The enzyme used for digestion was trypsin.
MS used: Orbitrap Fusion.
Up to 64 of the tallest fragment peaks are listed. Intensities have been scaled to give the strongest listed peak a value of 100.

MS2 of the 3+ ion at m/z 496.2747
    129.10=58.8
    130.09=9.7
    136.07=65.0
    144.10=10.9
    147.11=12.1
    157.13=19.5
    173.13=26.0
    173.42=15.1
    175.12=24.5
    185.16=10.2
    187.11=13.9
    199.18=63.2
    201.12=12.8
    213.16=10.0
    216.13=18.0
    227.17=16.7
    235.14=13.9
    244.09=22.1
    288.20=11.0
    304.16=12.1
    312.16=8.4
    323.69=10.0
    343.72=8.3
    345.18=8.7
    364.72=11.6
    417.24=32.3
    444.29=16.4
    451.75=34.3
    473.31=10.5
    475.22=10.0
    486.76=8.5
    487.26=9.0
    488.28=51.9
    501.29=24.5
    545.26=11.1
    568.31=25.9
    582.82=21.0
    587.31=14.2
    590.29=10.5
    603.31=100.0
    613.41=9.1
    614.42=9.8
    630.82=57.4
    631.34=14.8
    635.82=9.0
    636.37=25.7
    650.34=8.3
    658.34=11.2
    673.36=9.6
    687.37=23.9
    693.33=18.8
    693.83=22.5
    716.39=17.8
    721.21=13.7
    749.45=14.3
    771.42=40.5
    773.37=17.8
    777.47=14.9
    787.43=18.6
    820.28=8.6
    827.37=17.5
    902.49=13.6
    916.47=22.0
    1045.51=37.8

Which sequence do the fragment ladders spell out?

Precursor (3+) at m/z 496.2747: neutral mass 1485.802 Da.

With water plus a proton (19.018) as the starting point, the y ladder from the C-terminus reads:
y1 175.12: +156.10 = R
y2 304.16: +129.04 = E
y3 417.24: +113.08 = L/I
y4 488.28: +71.04 = A
y5 603.31: +115.03 = D
y6 716.39: +113.08 = L/I
y7 787.43: +71.04 = A
y8 916.47: +129.04 = E
y9 1045.51: +129.04 = E
MH+ - last y ion: 441.30 = residues not identified by this step

b series, N-terminal end first, starting from the mass of a proton (1.007):
b2 227.17: +226.16 = perhaps L/I + L/I
b? 771.42: +544.25 = residues not identified by this step

Across the two ladders, b 227.17 to the complement of y 1045.51: 215.14 = a gap that fits K + S (order open)

The steps fix <gap 226.16><gap 215.14>EEALDALER, where a mass stands for residues that they leave open. Any L could be I.

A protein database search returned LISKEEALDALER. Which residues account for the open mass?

- LI: calculated 226.168, observed 226.16
- SK: calculated 215.127, observed 215.14
Calculated mass 1485.804 Da; observed 1485.802 Da.

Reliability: 0.99
Peak identities: 173.13 [internal IS-CO], 175.12 [y1+], 199.18 [a2+], 201.12 [internal IS], 216.13 [internal SK], 227.17 [b2+], 304.16 [y2+], 345.18 [internal SKE], 417.24 [y3+], 488.28 [y4+], 587.31 [y10++], 603.31 [y5+], 630.82 [y11++], 687.37 [y12++], 716.39 [y6+], 771.42 [b7+], 787.43 [y7+], 916.47 [y8+], 1045.51 [y9+]